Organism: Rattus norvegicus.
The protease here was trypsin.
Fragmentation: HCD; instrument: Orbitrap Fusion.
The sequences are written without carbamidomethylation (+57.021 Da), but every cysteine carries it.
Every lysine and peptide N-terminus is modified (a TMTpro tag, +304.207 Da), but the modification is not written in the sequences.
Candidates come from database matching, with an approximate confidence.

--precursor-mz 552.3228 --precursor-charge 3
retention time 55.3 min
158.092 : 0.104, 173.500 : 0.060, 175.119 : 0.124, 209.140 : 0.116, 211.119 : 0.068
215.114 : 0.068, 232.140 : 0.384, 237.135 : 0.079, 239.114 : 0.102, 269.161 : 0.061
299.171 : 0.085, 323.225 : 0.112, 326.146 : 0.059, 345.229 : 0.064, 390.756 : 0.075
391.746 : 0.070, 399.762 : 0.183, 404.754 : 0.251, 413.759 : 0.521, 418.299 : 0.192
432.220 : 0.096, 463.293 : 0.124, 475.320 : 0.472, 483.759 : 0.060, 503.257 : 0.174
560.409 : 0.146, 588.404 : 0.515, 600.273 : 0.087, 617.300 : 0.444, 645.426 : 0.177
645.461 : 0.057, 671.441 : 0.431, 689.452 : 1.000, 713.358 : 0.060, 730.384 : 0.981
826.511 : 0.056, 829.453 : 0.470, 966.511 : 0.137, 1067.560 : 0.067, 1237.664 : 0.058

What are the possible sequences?
#1 LGITHVLNAAEGR (0.99)

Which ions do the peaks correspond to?
y1-17 (158.092) | y1 (175.119) | int HV-28 (209.140) | int TH-28 (211.119) | y2-17 (215.114) | y2 (232.140) | int HV (237.135) | int TH (239.114) | int LNA (299.171) | b5-18^2 (404.754) | b5^2 (413.759) | b1 (418.299) | y4 (432.220) | b6^2 (463.293) | b2 (475.320) | y9^2 (483.759) | y5 (503.257) | a3 (560.409) | b3 (588.404) | y6-17 (600.273) | y6 (617.300) | b4-18 (671.441) | b4 (689.452) | y7-17 (713.358) | y7 (730.384) | b5 (826.511) | y8 (829.453) | y9 (966.511) | y10 (1067.560) | y12 (1237.664)

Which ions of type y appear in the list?
y1, y2, y4, y5, y6, y7, y8, y9, y10 and y12.

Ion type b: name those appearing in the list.
b1, b2, b3, b4, b5 and b6.

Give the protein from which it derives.
Dual specificity protein phosphatase (Dusp3, A0ABK0LDS2), residues 80 to 92.

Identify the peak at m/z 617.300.
m/z 617.300 is labelled y6, which refers to the last 6 residues (NAAEGR), charge 1+.